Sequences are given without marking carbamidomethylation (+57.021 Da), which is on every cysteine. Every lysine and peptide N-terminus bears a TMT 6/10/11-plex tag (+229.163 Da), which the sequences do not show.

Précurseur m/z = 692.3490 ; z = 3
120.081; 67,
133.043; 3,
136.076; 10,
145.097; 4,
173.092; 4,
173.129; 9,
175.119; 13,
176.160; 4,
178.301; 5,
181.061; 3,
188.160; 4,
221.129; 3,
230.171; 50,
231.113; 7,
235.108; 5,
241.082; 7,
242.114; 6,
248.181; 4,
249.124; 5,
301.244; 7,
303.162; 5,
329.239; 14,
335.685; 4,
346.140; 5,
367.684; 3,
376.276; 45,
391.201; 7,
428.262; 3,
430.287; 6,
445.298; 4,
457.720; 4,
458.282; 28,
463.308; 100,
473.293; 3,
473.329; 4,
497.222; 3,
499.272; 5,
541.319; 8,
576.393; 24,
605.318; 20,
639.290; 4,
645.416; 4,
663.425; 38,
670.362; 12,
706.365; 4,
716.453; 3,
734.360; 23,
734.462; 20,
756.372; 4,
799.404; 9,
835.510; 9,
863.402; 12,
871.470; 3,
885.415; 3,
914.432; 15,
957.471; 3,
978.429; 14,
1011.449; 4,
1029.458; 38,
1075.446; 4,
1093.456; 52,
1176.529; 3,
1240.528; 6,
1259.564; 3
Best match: VEM[+15.9949]EEDDFTASLSK (prob. 99%)
Molecular formula: C83[13C]8H145N17[15N]2O33S
Calculated monoisotopic mass: 2074.0182 Da
Mass error: +3.4 ppm
Share of listed intensity explained: 82%
Observed mass: 2074.025 Da
Termini: one end was not made by the enzyme
Annotated peaks: 120.081 = Imm-F, 145.097 = internal TA-CO, 173.092 = internal TA, 221.129 = internal FT-CO, 230.171 = tag ion, 231.113 = internal FT-H2O, 249.124 = internal FT, 301.244 = a1, 329.239 = b1, 376.276 = y1, 430.287 = a2, 445.298 = y2-H2O, 458.282 = b2, 463.308 = y2, 541.319 = b3-CH4SO, 576.393 = y3, 605.318 = b3, 645.416 = y4-H2O, 663.425 = y4, 670.362 = b4-CH4SO, 706.365 = a4, 716.453 = y5-H2O, 734.360 = b4, 734.462 = y5, 799.404 = b5-CH4SO, 835.510 = y6, 863.402 = b5, 914.432 = b6-CH4SO, 978.429 = b6, 1029.458 = b7-CH4SO, 1075.446 = b7-H2O, 1093.456 = b7, 1176.529 = b8-CH4SO, 1240.528 = b8

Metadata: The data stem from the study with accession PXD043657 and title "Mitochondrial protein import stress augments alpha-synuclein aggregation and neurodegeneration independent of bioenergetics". Organism(s): Mus musculus. Recorded for this sample: material: spinal cord, Triton X-100 insoluble fraction; extract: 0.5% Triton X-100 insoluble fraction. Protease: trypsin. What were the spectra measured on? Orbitrap Fusion Lumos.